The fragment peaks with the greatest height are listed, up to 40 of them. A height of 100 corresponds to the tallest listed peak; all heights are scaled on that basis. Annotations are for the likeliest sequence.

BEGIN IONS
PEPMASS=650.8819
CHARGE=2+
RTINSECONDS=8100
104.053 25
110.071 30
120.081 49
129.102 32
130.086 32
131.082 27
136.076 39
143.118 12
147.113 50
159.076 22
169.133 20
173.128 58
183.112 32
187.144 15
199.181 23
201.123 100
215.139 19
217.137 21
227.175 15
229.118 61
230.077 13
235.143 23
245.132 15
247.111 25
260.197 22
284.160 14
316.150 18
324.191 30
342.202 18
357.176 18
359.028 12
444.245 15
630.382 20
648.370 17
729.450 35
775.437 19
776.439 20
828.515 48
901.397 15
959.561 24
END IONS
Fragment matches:
147.113  y1
260.197  y2
630.382  y5
729.450  y6
828.515  y7
959.561  y8
229.118  b2
342.202  b3
129.102  y1-18
130.086  y1-17
324.191  b3-18
201.123  a2
199.181  int. IL-28
217.137  int. LM-28
227.175  int. IL
245.132  int. LM
357.176  int. VEQ
104.053  imm. M
Ranking:
1. EVLMVVEQILK (very high, 99%)
Mods: none
Chemical formula: C59H105N13O17S
Calculated mass: 1299.7472 Da
Matched intensity: 54%
Observed mass: 1299.749 Da

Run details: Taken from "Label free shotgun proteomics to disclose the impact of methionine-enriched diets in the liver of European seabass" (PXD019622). Biological source: Dicentrarchus labrax. Peptides were produced with trypsin as the protease. These spectra were measured on Q Exactive.